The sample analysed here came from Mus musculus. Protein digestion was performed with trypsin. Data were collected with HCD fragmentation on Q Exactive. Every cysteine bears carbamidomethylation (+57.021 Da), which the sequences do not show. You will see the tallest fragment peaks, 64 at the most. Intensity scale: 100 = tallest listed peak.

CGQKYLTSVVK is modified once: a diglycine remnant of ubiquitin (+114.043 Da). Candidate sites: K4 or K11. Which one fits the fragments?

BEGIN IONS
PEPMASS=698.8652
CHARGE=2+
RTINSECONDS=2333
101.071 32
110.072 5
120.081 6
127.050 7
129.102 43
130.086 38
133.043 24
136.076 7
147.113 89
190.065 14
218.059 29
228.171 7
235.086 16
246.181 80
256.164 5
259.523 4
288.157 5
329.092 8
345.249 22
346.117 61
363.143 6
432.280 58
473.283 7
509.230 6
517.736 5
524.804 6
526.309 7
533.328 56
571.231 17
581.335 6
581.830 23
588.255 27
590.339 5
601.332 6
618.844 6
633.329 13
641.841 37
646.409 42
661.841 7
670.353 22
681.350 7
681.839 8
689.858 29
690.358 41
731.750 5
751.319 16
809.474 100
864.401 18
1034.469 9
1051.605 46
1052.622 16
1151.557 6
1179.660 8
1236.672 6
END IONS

Agreement with y1 at 147.113, y2 at 246.181 and y7 at 809.474 is found for K4 but not for K11. site: K4 | peptide: CGQK[GG]YLTSVVK.

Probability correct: 0.99
Peak labels: Q immonium 101.071 | y1-H2O 129.102 | y1-NH3 130.086 | a1 133.043 | Y immonium 136.076 | y1 147.113 | a2 190.065 | b2 218.059 | y2-H2O 228.171 | y2 246.181 | int. TSV 288.157 | b3-NH3 329.092 | y3 345.249 | b3 346.117 | y4 432.280 | b8-H2O++ 517.736 | y8++ 526.309 | y5 533.328 | b4-NH3 571.231 | y9-H2O++ 581.335 | y9-NH3++ 581.830 | b4 588.255 | y9++ 590.339 | y10++ 618.844 | y6 646.409 | precursor-H2O++ 689.858 | precursor-NH3++ 690.358 | b5 751.319 | y7 809.474 | b6 864.401 | b8-H2O 1034.469 | y8 1051.605 | b9 1151.557 | y9 1179.660